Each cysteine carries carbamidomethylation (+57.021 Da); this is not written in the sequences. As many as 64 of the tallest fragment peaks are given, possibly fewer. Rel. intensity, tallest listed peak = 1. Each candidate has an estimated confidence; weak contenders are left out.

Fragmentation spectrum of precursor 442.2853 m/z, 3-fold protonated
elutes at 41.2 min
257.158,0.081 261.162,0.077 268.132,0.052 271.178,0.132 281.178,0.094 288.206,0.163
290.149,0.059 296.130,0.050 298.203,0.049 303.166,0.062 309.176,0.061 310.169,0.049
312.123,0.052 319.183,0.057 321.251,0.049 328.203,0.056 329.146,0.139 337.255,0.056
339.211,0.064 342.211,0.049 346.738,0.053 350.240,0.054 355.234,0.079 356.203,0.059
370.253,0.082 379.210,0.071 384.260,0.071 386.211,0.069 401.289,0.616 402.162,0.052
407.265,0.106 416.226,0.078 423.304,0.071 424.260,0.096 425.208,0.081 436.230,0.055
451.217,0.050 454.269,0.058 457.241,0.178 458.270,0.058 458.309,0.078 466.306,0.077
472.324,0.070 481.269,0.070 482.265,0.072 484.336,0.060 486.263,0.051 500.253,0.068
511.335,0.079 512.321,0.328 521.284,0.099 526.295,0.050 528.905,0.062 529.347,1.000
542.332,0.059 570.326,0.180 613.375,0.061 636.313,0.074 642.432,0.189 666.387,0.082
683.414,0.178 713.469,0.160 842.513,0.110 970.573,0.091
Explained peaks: 288.206 [y2]; 401.289 [y3]; 529.347 [y4]; 642.432 [y5]; 713.469 [y6]; 842.513 [y7]; 970.573 [y8]; 683.414 [b6]; 342.211 [b6^2+]; 271.178 [y2-NH3]; 384.260 [y3-NH3]; 511.335 [y4-H2O]; 512.321 [y4-NH3]; 466.306 [b4-NH3]; 666.387 [b6-NH3]; 454.269 [b8-NH3^2+]; 329.146 [QEA internal]; 355.234 [LQL internal]; 457.241 [KQEA internal]
Peptide: ILKQEALQLLR
How sure: 99%
Mods: none
Matched intensity: 55%
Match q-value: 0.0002
Protein: Predicted protein (LOC123427779, F2CTD4)
Taxon: Hordeum vulgare

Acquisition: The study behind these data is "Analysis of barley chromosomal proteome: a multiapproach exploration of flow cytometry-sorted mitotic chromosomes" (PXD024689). Material from Hordeum vulgare was analysed. The proteins underwent trypsin digestion. These spectra were measured on maXis.